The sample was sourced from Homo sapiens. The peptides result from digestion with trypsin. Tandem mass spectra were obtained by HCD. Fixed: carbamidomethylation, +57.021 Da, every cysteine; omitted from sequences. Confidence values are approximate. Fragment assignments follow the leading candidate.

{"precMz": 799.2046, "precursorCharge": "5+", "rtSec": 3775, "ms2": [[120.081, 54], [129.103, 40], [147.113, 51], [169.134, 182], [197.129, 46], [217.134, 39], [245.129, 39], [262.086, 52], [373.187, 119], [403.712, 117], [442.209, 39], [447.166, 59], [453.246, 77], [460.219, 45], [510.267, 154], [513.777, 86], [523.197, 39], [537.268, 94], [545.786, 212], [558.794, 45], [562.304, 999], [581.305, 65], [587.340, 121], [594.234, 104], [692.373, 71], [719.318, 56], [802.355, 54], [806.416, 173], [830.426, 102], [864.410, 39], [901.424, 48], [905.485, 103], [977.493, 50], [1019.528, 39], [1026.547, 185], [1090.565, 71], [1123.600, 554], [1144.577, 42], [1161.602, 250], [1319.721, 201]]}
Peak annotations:
imm. F	120.081
y1-H2O	129.103
y1	147.113
PV-CO internal	169.134
PV internal	197.129
PF-CO internal	217.134
PF internal	245.129
PFQ internal	373.187
b8(2+)	403.712
b9(2+)	453.246
PFQS internal	460.219
b10(2+)	510.267
y9(2+)	513.777
b11-NH3(2+)	537.268
b11(2+)	545.786
y10(2+)	562.304
b12(2+)	581.305
y5	587.340
b7	692.373
b8	806.416
y7	830.426
b9	905.485
b10	1019.528
y9	1026.547
b11	1090.565
y10	1123.600
b12-NH3	1144.577
b12	1161.602
y12	1319.721
What it could be:
  PLHSSGINVNAAPFQSM[Oxidation]QTVFNMNAPVPPVNEPETLK | low
  PLHSSGINVNAAPFQSMQTVFNM[Oxidation]NAPVPPVNEPETLK | low
Positional isomers that this scan does not fully resolve.
Protein: Caprin-1 (CAPRIN1, Q14444); Protein positions: 500-536; Taxon: Homo sapiens; Observed mass: 3990.987 Da